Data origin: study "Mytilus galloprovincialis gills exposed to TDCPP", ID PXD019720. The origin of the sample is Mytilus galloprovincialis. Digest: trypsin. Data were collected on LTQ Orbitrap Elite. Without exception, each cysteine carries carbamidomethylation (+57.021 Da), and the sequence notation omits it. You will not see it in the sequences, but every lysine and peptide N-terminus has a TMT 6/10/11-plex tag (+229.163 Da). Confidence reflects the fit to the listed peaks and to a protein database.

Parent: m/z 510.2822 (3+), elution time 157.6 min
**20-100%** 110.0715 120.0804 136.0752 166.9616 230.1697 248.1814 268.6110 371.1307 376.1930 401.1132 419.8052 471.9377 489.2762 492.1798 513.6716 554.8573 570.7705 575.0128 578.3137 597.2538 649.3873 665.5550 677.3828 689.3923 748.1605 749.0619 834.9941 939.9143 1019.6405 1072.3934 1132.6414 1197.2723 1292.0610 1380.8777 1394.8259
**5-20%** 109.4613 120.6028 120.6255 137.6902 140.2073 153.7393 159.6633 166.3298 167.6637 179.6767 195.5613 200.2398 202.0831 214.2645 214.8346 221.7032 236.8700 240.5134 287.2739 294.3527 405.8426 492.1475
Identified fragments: 578.3137: b3, 136.0752: imm. Y, 689.3923: y6, 677.3828: b4, 489.2762: y4, 230.1697: intact tag, 649.3873: a4, 120.0804: imm. F, 376.1930: y3
Peptide call: SFNVYSIISNR (confidence 99%)
Modified residues: only the fixed ones | Bonds covered: 5 of 10 | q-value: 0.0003 | Stretches of unproven order: S1-N3, S6-I7, S9-R11